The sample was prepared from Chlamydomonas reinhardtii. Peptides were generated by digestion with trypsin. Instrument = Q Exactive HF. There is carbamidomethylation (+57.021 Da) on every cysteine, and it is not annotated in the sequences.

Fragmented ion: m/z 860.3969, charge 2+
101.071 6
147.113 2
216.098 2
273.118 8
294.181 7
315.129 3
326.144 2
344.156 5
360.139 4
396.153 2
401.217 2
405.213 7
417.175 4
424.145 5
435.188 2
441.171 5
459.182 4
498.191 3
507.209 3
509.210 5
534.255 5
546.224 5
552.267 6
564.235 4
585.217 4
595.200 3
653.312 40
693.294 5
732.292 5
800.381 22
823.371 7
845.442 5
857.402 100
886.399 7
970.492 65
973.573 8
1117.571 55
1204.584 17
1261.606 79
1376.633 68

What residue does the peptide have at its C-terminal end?
Lysine, symbol K.

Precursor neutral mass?
That works out to 1718.779 Da: (m/z − 1.00728) × 2.

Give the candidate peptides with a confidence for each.
GSQADGSFLGFTEEFK, 99%

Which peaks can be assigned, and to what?
147.113 -> y1, 294.181 -> y2, 552.267 -> y4, 653.312 -> y5, 800.381 -> y6, 857.402 -> y7, 970.492 -> y8, 1204.584 -> y10, 1261.606 -> y11, 1376.633 -> y12, 273.118 -> b3, 344.156 -> b4, 459.182 -> b5, 405.213 -> y3-H2O, 534.255 -> y4-H2O, 823.371 -> y15-NH3^2, 326.144 -> b4-H2O, 441.171 -> b5-H2O, 498.191 -> b6-H2O, 732.292 -> b8-H2O, 216.098 -> SQ internal, 315.129 -> QAD internal, 360.139 -> TEE internal, 435.188 -> GFTE internal, 507.209 -> FTEE internal, 101.071 -> imm(Q)

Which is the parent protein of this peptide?
Chlorophyll a-b binding protein, chloroplastic (LhcI-7, Q75VY4), residues 143 to 158; number of other genes with the same peptide: 1.